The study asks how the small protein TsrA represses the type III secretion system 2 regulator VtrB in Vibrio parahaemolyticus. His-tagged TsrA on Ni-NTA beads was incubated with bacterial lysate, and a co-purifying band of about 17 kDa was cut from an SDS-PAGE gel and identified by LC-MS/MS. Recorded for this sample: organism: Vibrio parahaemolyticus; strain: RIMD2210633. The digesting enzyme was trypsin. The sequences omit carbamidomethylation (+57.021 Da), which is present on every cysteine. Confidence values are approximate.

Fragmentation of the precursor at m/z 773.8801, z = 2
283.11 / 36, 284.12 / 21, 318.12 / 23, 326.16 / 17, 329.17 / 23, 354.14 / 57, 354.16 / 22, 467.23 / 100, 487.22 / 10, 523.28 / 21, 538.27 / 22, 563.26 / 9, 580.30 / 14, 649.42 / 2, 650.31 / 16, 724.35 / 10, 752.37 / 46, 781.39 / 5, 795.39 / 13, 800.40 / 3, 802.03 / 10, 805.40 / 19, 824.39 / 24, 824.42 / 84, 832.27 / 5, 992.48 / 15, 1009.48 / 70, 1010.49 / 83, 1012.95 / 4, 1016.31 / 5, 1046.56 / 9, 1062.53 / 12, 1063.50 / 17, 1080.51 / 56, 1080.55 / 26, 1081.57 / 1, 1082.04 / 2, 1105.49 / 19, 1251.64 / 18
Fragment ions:
* 752.37 = y8
* 1009.48 = y10 +WA
* 1080.55 = y11 +A
* 283.11 = b3 +(pyro)-QGN
* 354.14 = b4 +A
* 467.23 = b5 +L
* 538.27 = b6 +A
* 724.35 = b7 +W
* 795.39 = b8 +A
* 563.26 = y6-NH3
* 805.40 = y9-H2O
* 992.48 = y10-NH3
* 1062.53 = y11-H2O
* 1063.50 = b12-H2O
* 1010.49 = y10 13C
Assignment: (pyro)-QGNALAWATAGGSGFR
Reliability: probable
Chemical formula: C68H99N21O21
Calculated mass: 1545.7324 Da
Error: +8.5 ppm
Bond coverage: 6 of 15
Measured neutral mass: 1545.746 Da